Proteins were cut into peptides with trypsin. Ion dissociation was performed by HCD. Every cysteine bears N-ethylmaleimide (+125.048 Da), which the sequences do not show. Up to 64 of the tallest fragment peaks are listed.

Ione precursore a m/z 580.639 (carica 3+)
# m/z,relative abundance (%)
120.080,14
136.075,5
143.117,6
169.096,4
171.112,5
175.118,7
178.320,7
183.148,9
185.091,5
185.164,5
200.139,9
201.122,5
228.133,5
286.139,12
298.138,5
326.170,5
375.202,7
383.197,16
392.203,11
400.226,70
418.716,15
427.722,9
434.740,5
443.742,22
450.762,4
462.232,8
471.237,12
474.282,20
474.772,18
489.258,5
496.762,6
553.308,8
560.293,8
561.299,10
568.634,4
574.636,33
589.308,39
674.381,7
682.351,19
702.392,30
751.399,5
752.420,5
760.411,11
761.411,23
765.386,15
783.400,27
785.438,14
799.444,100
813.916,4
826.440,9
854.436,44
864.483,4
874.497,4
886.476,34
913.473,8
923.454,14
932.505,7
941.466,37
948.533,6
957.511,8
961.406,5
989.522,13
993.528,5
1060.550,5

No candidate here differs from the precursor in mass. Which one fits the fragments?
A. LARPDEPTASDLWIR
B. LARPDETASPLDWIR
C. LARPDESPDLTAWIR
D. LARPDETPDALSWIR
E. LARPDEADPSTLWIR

(B)
The b and y ion matches total 7 for A, 18 for B, 6 for C, 8 for D and 6 for E.

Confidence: 0.99
Labelled peaks: 175.12 y1; 185.09 SP internal; 326.17 PLD internal; 383.20 b7-H2O^2; 392.20 b7^2; 400.23 y6^2; 418.72 b8-H2O^2; 427.72 b8^2; 434.74 y7-H2O^2; 443.74 y7^2; 462.23 b9-H2O^2; 471.24 b9^2; 474.28 y3; 553.31 b5; 574.64 precursor-H2O^3; 589.31 y4; 682.35 b6; 702.39 y5; 765.39 b7-H2O; 783.40 b7; 799.44 y6; 813.92 y14^2; 826.44 a8; 854.44 b8; 886.48 y7; 913.47 a9; 923.45 b9-H2O; 941.47 b9; 957.51 y8
Likely also present: VADISLAAWGR/2 at m/z 579.82, with 171.11 b2; 286.14 b3; 489.26 y4; 560.29 y5; 760.41 y7